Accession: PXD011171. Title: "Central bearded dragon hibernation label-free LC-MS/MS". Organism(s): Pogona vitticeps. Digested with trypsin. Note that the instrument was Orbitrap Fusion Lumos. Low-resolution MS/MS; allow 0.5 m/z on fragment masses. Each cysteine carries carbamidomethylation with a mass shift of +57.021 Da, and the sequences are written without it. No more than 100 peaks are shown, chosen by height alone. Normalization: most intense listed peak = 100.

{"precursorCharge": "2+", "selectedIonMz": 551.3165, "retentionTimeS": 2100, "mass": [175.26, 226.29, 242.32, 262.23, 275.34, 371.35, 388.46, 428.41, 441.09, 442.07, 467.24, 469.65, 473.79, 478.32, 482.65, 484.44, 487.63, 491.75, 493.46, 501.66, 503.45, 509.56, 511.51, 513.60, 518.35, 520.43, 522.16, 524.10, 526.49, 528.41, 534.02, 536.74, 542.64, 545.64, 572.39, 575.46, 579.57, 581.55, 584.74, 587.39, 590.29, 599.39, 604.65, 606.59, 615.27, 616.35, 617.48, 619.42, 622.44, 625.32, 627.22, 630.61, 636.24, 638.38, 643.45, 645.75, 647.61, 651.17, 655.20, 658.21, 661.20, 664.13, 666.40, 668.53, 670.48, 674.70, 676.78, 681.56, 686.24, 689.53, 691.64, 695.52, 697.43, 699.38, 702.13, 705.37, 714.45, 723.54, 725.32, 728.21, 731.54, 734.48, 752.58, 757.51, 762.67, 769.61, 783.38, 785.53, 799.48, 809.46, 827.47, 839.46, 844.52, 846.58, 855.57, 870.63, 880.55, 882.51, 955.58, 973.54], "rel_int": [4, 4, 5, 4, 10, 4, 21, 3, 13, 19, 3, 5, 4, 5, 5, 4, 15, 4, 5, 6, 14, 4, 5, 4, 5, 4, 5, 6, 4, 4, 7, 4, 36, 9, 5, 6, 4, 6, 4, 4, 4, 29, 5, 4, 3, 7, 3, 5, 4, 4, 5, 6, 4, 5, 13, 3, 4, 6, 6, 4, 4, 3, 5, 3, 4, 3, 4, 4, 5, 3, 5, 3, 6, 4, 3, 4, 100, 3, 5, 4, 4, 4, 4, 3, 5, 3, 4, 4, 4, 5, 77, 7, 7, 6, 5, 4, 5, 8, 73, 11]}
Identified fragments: 714.45 b6, 827.47 b7, 955.58 b8, 542.64 p-H2O(2+), 599.39 b5, 388.46 y3, 503.45 y4, 275.34 y2, 846.58 y7, 697.43 b6-NH3, 731.54 y6, 484.44 b4
Proposed peptide: VRDLDDLKK, secure
Formula: C47H84N14O16 | Explained intensity: 46% | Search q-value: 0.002 | Source protein: Sodium/potassium-transporting ATPase subunit alpha (ATP1A3, A0ABM5ETC5) | Position in protein: 33-41 | Species: Pogona vitticeps | Observed mass: 1100.618 Da